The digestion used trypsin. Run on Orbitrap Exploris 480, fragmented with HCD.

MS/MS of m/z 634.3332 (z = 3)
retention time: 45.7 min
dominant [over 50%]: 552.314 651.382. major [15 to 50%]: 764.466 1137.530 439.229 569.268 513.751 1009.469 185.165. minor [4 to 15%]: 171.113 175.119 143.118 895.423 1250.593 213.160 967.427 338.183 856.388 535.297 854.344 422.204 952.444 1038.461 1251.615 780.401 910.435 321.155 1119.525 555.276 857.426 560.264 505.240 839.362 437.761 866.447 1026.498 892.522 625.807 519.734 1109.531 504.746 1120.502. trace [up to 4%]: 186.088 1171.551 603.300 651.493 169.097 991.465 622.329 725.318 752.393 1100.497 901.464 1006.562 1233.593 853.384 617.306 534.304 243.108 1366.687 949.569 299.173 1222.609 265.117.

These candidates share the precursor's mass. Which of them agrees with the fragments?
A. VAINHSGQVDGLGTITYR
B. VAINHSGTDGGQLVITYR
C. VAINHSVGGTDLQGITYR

Result: B, VAINHSGTDGGQLVITYR. For the b and y ions, the match counts are 10 for A, 22 for B and 10 for C.

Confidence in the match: very high
Ion assignments: 143.118 (a2), 171.113 (b2), 175.119 (y1), 185.165 (int LV-CO), 186.088 (int GQ), 213.160 (int LV), 243.108 (int GGQ), 265.117 (int TY), 299.173 (int AIN), 321.155 (y2-NH3), 338.183 (y2), 422.204 (y3-NH3), 437.761 (y7-H2O^2), 439.229 (y3), 505.240 (b11^2), 534.304 (y4-H2O), 535.297 (b5), 552.314 (y4), 560.264 (b12-H2O^2), 569.268 (b12^2), 622.329 (b6), 625.807 (b13^2), 651.382 (y5), 764.466 (y6), 780.401 (b8), 857.426 (y16-NH3^2), 892.522 (y7), 895.423 (b9), 901.464 (y17^2), 952.444 (b10), 991.465 (b11-H2O), 1006.562 (y9), 1009.469 (b11), 1109.531 (a12), 1119.525 (b12-H2O), 1120.502 (b12-NH3), 1137.530 (b12), 1222.609 (a13), 1233.593 (b13-NH3), 1250.593 (b13), 1366.687 (y13)